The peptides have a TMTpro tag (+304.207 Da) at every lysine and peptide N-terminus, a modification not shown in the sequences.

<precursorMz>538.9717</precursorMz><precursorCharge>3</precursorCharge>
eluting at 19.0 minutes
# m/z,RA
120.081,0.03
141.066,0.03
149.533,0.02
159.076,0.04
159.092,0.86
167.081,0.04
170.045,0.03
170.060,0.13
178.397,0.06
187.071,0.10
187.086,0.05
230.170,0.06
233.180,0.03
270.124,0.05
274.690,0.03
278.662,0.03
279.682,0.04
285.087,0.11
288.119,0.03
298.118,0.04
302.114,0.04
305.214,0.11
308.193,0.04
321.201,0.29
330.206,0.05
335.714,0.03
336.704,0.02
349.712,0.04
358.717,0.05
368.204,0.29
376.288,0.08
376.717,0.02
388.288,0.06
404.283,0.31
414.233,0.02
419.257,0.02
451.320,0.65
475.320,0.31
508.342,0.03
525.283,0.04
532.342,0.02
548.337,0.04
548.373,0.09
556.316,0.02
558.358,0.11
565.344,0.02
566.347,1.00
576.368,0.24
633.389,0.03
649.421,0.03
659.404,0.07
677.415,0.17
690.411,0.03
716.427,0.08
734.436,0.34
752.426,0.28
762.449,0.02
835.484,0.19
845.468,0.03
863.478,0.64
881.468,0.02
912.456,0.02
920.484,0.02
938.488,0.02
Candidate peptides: {"VATTGEWDK": "firm"}
Modifications: only the fixed ones
Elemental formula: C60[13C]14H117N13[15N]4O22
Mass error: +1.4 ppm
Intensity explained: 80%
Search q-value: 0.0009
Measured neutral mass: 1613.893 Da
Order not shown by the fragments: none
Marked peaks:
141.066: int(TG-18)
159.076: int(TG)
159.092: imm(W)
187.071: int(GE)
288.119: int(TGE)
302.114: int(WD)
305.214: cleaved tag
368.204: y3-17^2
376.288: a1
376.717: y3^2
404.283: b1
451.320: y1
475.320: b2
548.337: y2-18
548.373: a3
558.358: b3-18
566.347: y2
576.368: b3
649.421: a4
659.404: b4-18
677.415: b4
716.427: b5-18
734.436: b5
752.426: y3
835.484: a6
845.468: b6-18
863.478: b6
881.468: y4
920.484: y5-18
938.488: y5

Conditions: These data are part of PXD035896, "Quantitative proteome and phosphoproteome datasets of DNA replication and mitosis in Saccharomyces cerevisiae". The analysed material came from Saccharomyces cerevisiae. Proteins were cut into peptides with trypsin. Spectra were acquired by HCD fragmentation.